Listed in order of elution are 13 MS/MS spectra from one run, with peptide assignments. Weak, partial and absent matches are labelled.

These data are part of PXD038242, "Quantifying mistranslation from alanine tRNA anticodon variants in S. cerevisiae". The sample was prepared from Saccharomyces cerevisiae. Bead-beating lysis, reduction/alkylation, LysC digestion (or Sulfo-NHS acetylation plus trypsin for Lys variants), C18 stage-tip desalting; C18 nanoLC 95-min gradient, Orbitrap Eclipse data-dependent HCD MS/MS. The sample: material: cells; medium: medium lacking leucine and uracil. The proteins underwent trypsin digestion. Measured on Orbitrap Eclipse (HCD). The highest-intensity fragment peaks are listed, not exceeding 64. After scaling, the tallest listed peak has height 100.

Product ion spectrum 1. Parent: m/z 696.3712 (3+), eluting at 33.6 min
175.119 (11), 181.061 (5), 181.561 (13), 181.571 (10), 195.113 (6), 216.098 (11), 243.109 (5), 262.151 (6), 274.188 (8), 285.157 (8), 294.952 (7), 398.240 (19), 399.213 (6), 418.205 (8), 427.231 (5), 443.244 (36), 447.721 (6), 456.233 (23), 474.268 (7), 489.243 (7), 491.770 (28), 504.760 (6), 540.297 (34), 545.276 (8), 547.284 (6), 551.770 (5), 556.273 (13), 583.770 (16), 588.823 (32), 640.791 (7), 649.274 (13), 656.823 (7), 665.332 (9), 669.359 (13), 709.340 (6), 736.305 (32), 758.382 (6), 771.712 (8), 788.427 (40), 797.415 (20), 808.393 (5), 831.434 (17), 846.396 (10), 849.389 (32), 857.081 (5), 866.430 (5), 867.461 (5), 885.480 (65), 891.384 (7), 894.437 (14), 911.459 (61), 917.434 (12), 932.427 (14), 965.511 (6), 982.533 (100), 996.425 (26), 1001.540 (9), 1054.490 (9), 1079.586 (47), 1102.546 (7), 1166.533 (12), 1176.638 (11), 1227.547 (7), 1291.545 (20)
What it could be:
1. APTASQLQNPPPPPSTTK(ac)GR	85%
Protein match: Sphingolipid long chain base-responsive protein PIL1 (PIL1, P53252)
Peak annotations:
175.119 → y1
788.427 → y7
885.480 → y8
443.244 → y8(2+)
982.533 → y9
491.770 → y9(2+)
1079.586 → y10
540.297 → y10(2+)
1176.638 → y11
588.823 → y11(2+)
556.273 → b6
669.359 → b7
797.415 → b8
911.459 → b9
965.511 → y9-NH3
894.437 → b9-NH3
195.113 → internal-PP
216.098 → internal-SQ
243.109 → internal-QN

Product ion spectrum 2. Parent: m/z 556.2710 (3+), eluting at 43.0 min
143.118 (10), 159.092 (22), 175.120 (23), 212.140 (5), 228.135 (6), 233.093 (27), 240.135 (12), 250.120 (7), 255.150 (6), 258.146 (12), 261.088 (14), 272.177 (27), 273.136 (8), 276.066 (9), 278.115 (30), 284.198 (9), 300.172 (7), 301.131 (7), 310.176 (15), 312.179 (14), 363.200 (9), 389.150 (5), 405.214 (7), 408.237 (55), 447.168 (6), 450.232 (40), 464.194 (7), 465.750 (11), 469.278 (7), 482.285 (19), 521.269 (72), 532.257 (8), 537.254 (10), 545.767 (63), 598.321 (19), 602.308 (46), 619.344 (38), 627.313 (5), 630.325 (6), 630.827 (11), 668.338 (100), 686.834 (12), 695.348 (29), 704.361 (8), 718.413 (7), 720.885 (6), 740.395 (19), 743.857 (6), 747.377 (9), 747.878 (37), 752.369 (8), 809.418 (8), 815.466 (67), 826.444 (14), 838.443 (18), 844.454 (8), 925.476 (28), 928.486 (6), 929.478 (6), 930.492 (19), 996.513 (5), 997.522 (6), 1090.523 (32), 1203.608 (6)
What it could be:
1. YNWIC(cam)DPVHK(ac)HR	99%
Protein match: Large ribosomal subunit protein eL15A (RPL15A, P05748)
Peak annotations:
175.120 → y1
312.179 → y2
482.285 → y3
619.344 → y4
310.176 → y4(2+)
718.413 → y5
815.466 → y6
408.237 → y6(2+)
930.492 → y7
465.750 → y7(2+)
1090.523 → y8
545.767 → y8(2+)
1203.608 → y9
602.308 → y9(2+)
695.348 → y10(2+)
752.369 → y11(2+)
278.115 → b2
464.194 → b3
537.254 → y8-NH3(2+)
686.834 → y10-NH3(2+)
743.857 → y11-NH3(2+)
261.088 → b2-NH3
447.168 → b3-NH3
250.120 → a2
272.177 → internal-WI-CO
273.136 → internal-NW-CO
276.066 → internal-C(cam)D
300.172 → internal-WI
301.131 → internal-NW
389.150 → internal-IC(cam)D
143.118 → imm(K(ac))
159.092 → imm(W)

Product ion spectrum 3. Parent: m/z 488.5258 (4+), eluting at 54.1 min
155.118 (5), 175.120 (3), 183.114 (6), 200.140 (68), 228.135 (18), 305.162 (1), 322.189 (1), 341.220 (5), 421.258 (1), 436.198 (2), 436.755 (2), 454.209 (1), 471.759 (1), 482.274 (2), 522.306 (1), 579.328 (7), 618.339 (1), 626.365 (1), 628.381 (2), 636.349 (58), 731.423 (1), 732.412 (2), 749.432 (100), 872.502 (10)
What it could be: not identified

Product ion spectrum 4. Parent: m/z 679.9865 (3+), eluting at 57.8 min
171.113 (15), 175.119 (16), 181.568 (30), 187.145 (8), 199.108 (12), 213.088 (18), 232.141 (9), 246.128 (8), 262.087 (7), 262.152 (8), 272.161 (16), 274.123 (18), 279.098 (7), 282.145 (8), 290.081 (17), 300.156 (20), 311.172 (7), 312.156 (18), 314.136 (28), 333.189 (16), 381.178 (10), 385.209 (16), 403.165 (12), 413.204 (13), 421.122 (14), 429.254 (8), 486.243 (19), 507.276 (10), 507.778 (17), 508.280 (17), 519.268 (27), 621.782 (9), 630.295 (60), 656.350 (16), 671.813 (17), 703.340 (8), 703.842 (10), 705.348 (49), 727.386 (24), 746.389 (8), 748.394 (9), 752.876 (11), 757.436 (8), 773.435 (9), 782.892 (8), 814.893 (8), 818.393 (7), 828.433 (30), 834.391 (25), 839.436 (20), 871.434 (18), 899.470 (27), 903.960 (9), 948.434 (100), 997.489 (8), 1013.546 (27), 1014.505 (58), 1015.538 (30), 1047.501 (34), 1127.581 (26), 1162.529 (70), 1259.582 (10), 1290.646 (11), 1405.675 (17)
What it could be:
1. IC(cam)EMVDYIDATAK(ac)SHSR	99%
Protein match: ATP-dependent 6-phosphofructokinase subunit alpha (PFK1, P16861)
Peak annotations:
175.119 → y1
262.152 → y2
486.243 → y4
656.350 → y5
727.386 → y6
828.433 → y7
899.470 → y8
1014.505 → y9
1127.581 → y10
1290.646 → y11
1405.675 → y12
703.340 → y12(2+)
752.876 → y13(2+)
818.393 → y14(2+)
274.123 → b2
403.165 → b3
246.128 → a2
300.156 → internal-IDA
421.122 → internal-C(cam)EM
703.842 → y12(2+) M+1
Likely also present: TPDVNEWWTGR [z=2] - b2 199.108, y2 232.141, b3 314.136, y3 333.189, b4 413.204, y4 519.268, y5 705.348, y6 834.391, y7 948.434, y8 1047.501, y9 1162.529, y10 1259.582

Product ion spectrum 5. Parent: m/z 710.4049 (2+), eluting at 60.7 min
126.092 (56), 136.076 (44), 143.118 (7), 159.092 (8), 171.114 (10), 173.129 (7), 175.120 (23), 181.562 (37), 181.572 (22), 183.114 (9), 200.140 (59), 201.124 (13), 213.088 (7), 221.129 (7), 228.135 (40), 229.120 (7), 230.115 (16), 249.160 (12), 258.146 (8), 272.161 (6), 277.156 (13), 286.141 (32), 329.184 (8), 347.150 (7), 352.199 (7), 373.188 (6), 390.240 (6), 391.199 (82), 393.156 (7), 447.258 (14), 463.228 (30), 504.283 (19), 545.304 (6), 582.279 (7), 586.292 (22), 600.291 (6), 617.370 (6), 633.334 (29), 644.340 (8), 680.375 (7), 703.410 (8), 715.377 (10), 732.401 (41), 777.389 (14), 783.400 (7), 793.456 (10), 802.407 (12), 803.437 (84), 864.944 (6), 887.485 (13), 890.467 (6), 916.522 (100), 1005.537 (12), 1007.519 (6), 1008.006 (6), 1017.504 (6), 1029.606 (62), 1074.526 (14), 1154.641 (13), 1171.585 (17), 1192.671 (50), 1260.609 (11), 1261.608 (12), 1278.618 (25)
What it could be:
1. NLYIIAVK(ac)GSGSR	99%
Protein match: Large ribosomal subunit protein uL14A (RPL23A, P0CX41)
Peak annotations:
175.120 → y1
463.228 → y5
633.334 → y6
732.401 → y7
803.437 → y8
916.522 → y9
1029.606 → y10
1192.671 → y11
228.135 → b2
391.199 → b3
504.283 → b4
617.370 → b5
715.377 → y7-NH3
373.188 → b3-H2O
200.140 → a2
171.114 → internal-AV
249.160 → internal-LY-CO
277.156 → internal-LY
390.240 → internal-LYI
126.092 → imm(K(ac)-NH3)
136.076 → imm(Y)
143.118 → imm(K(ac))

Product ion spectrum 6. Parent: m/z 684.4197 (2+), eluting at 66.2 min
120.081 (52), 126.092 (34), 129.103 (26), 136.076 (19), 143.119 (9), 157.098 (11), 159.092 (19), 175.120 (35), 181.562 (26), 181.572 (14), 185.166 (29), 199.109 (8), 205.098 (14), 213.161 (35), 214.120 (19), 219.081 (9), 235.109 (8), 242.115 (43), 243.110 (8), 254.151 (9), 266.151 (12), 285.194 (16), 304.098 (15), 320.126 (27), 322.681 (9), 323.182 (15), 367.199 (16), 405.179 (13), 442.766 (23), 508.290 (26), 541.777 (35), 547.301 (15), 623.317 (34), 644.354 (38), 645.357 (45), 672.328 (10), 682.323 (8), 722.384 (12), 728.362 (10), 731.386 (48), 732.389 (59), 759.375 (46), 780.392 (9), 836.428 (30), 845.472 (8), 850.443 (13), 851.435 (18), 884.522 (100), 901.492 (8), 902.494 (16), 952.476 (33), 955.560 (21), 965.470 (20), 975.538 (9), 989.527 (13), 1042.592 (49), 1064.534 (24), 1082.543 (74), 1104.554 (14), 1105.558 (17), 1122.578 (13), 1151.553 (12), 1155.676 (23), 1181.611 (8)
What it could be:
1. VLLSAPLSK(ac)ELR	90%
Peak annotations:
175.120 → y1
884.522 → y7
442.766 → y7(2+)
955.560 → y8
1042.592 → y9
1155.676 → y10
213.161 → b2
185.166 → a2
126.092 → imm(K(ac)-NH3)
143.119 → imm(K(ac))

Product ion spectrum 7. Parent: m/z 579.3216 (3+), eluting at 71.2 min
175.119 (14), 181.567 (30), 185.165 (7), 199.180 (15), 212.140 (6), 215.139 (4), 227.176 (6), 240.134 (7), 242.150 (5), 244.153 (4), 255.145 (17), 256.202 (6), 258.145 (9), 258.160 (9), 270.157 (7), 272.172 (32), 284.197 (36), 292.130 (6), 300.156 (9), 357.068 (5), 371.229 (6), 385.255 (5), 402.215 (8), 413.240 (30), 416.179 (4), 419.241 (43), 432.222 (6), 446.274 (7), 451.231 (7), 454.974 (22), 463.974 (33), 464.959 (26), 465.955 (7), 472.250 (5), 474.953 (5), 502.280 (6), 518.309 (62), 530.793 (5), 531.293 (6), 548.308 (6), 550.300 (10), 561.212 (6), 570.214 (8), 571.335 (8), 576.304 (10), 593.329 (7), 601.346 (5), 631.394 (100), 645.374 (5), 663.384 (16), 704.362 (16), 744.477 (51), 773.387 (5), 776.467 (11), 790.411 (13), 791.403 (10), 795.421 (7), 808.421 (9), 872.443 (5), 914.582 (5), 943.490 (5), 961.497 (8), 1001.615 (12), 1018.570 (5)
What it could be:
1. LISSK(ac)M(ox)PGGFTITVAR	85%
Protein match: Fatty acid synthase subunit alpha (FAS2, P19097)
Peak annotations:
175.119 → y1
446.274 → y4
1018.570 → y10
227.176 → b2
199.180 → a2

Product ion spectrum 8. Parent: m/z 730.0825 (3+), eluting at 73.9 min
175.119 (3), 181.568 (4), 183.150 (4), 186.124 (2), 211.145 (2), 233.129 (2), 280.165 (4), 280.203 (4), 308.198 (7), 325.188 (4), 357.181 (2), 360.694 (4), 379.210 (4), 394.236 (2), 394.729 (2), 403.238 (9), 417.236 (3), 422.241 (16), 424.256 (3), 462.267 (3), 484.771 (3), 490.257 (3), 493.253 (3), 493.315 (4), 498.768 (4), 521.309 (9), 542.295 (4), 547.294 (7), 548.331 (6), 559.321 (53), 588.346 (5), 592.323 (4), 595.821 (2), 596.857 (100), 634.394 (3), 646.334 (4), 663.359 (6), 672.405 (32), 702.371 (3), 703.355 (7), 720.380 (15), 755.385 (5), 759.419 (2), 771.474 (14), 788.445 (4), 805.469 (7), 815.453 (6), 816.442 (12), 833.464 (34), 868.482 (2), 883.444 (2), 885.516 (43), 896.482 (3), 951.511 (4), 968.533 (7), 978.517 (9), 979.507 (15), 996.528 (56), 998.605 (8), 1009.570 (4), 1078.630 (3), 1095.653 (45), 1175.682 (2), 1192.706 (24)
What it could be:
1. QLHNK(ac)GIYPPINVLPSLSR	99%
Protein match: V-type proton ATPase subunit B (VMA2, P16140)
Peak annotations:
175.119 → y1
462.267 → y4
559.321 → y5
280.165 → y5(2+)
672.405 → y6
771.474 → y7
885.516 → y8
998.605 → y9
1095.653 → y10
548.331 → y10(2+)
1192.706 → y11
596.857 → y11(2+)
379.210 → b3
493.253 → b4
663.359 → b5
720.380 → b6
360.694 → b6(2+)
833.464 → b7
417.236 → b7(2+)
996.528 → b8
498.768 → b8(2+)
547.294 → b9(2+)
595.821 → b10(2+)
815.453 → b14(2+)
542.295 → y5-NH3
1078.630 → y10-NH3
1175.682 → y11-NH3
588.346 → y11-NH3(2+)
646.334 → b5-NH3
702.371 → b6-H2O
703.355 → b6-NH3
816.442 → b7-NH3
978.517 → b8-H2O
979.507 → b8-NH3
490.257 → b8-NH3(2+)
805.469 → a7
968.533 → a8
183.150 → internal-PI-CO
211.145 → internal-PI
308.198 → internal-PPI
325.188 → internal-PIN
422.241 → internal-PPIN
424.256 → internal-PINV
521.309 → internal-PPINV
634.394 → internal-PPINVL

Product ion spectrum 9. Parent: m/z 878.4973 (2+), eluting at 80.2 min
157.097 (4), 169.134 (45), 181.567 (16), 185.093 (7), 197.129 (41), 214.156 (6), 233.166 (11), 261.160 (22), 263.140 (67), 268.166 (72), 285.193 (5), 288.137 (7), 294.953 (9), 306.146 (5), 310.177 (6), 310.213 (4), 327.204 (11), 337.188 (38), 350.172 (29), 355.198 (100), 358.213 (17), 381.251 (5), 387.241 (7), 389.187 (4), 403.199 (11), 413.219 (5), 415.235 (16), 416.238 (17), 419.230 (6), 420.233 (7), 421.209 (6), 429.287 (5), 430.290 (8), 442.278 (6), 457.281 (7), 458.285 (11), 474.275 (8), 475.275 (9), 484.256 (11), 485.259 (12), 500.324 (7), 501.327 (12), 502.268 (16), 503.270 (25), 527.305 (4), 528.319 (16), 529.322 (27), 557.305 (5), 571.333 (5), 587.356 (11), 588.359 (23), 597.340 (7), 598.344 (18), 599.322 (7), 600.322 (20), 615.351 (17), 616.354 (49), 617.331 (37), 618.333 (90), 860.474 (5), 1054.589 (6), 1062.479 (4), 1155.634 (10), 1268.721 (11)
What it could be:
1. VTMGVITGDILVDGIPR	90%
Protein match: Multidrug transporter (PDR5, A6ZNZ7)
Peak annotations:
442.278 → y4
557.305 → y5
1054.589 → y10
1155.634 → y11
1268.721 → y12
389.187 → b4

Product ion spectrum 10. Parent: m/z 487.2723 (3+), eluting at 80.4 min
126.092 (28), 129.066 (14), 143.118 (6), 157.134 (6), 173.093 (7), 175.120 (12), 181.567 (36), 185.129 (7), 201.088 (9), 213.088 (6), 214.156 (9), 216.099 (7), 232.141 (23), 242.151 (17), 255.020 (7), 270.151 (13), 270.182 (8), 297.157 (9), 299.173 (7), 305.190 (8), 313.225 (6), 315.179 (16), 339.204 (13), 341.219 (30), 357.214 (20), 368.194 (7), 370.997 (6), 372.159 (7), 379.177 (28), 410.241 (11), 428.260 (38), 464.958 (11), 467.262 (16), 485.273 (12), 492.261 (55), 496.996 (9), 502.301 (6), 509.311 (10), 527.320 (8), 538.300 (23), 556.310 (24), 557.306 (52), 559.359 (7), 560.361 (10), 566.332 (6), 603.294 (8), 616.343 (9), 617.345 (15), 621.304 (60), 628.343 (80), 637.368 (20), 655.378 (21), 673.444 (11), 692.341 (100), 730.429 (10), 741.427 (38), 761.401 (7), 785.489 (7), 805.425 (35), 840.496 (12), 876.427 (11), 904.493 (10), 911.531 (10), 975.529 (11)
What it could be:
1. GASVK(ac)AVLAELM(ox)GR	99%
Protein match: Pyruvate dehydrogenase E1 component subunit alpha, mitochondrial (PDA1, P16387)
Peak annotations:
175.120 → y1
232.141 → y2
379.177 → y3
492.261 → y4
621.304 → y5
692.341 → y6
805.425 → y7
904.493 → y8
975.529 → y9
129.066 → b2
216.099 → b3
485.273 → b5
556.310 → b6
655.378 → b7
315.179 → y3-CH4SO
428.260 → y4-CH4SO
557.306 → y5-CH4SO
603.294 → y5-H2O
628.343 → y6-CH4SO
741.427 → y7-CH4SO
840.496 → y8-CH4SO
911.531 → y9-CH4SO
297.157 → b4-H2O
467.262 → b5-H2O
538.300 → b6-H2O
637.368 → b7-H2O
157.134 → internal-LA-CO
173.093 → internal-AE-CO
185.129 → internal-LA
201.088 → internal-AE
214.156 → internal-K(ac)A-CO
242.151 → internal-K(ac)A
270.182 → internal-VK(ac)
339.204 → internal-SVK(ac)-H2O
341.219 → internal-VK(ac)A
357.214 → internal-SVK(ac)
126.092 → imm(K(ac)-NH3)
143.118 → imm(K(ac))

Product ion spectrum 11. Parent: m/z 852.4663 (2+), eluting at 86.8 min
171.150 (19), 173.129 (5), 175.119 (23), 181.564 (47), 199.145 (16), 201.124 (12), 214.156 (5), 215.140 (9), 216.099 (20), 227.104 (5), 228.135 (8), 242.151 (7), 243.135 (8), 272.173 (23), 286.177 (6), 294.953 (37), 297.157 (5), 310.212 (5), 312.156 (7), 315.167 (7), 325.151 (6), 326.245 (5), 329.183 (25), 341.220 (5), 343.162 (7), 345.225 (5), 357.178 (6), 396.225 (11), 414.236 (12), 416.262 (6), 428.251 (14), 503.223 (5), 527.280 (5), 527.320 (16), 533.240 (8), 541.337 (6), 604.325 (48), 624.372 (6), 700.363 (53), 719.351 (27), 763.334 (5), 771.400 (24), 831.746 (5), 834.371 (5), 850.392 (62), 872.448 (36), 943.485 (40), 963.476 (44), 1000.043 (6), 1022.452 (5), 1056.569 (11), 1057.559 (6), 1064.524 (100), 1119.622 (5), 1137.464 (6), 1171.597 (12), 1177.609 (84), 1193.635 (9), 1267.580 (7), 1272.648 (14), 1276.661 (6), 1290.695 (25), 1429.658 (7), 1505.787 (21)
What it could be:
1. VVSQLLTLMDGMK(ac)AR	99%
Protein match: Cell division control protein 48 (CDC48, P25694)
Peak annotations:
175.119 → y1
416.262 → y3
604.325 → y5
719.351 → y6
850.392 → y7
963.476 → y8
1064.524 → y9
1177.609 → y10
1290.695 → y11
1505.787 → y13
199.145 → b2
286.177 → b3
414.236 → b4
527.320 → b5
396.225 → b4-H2O
171.150 → a2
214.156 → internal-QL-CO
215.140 → internal-LT
216.099 → internal-SQ
242.151 → internal-QL
297.157 → internal-VSQ-H2O
315.167 → internal-VSQ
329.183 → internal-SQL
428.251 → internal-VSQL

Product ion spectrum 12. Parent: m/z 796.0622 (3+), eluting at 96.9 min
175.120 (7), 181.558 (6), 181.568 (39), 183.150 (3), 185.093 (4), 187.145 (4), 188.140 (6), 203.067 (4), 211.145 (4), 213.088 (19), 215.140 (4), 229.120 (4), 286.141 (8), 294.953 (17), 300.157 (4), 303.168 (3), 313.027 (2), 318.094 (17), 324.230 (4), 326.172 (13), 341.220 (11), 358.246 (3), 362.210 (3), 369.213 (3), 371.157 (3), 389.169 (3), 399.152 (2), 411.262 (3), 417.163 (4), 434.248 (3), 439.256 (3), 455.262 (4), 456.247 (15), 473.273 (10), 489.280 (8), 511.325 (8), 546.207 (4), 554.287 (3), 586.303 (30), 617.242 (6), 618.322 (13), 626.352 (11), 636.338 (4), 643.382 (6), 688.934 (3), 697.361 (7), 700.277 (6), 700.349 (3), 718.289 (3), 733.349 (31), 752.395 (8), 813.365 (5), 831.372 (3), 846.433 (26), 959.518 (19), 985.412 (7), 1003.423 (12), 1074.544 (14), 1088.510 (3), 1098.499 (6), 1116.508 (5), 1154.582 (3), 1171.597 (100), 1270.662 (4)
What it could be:
1. SDDVEATLDGLVPDLLDENISR	99%
Protein match: Actin patches distal protein 1 (APD1, P38281)
Peak annotations:
175.120 → y1
489.280 → y4
618.322 → y5
733.349 → y6
846.433 → y7
959.518 → y8
1074.544 → y9
1171.597 → y10
586.303 → y10(2+)
1270.662 → y11
203.067 → b2
318.094 → b3
417.163 → b4
546.207 → b5
617.242 → b6
718.289 → b7
831.372 → b8
1003.423 → b10
1116.508 → b11
1154.582 → y10-NH3
399.152 → b4-H2O
700.277 → b7-H2O
813.365 → b8-H2O
985.412 → b10-H2O
1098.499 → b11-H2O
389.169 → a4
1088.510 → a11
185.093 → internal-PD-CO
187.145 → internal-TL-CO
213.088 → internal-PD
215.140 → internal-TL
229.120 → internal-VE
286.141 → internal-LDG
300.157 → internal-VEA
326.172 → internal-PDL
439.256 → internal-PDLL
554.287 → internal-PDLLD

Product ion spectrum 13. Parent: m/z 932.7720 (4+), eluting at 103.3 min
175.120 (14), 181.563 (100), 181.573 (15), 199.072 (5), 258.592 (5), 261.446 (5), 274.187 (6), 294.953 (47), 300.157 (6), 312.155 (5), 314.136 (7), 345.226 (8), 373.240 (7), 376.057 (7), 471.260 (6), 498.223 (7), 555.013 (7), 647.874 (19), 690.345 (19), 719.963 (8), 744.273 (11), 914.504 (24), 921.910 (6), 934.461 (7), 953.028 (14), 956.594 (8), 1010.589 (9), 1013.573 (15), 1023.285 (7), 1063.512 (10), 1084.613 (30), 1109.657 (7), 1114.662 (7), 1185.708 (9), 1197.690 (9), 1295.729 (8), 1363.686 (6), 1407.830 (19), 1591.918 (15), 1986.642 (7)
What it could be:
1. ILATLQGLEAVNAVLESTPDTPSPLIAVNENK(ac)IVR	90%
Protein match: ATP-dependent 6-phosphofructokinase subunit beta (PFK2, P16862)
Peak annotations:
175.120 → y1
274.187 → y2
914.504 → y7
1013.573 → y8
1084.613 → y9
1197.690 → y10
1407.830 → y12
1591.918 → y14
953.028 → y17(2+)
1010.589 → b10
1109.657 → b11
300.157 → internal-GLE
314.136 → internal-TPD
498.223 → internal-PDTPS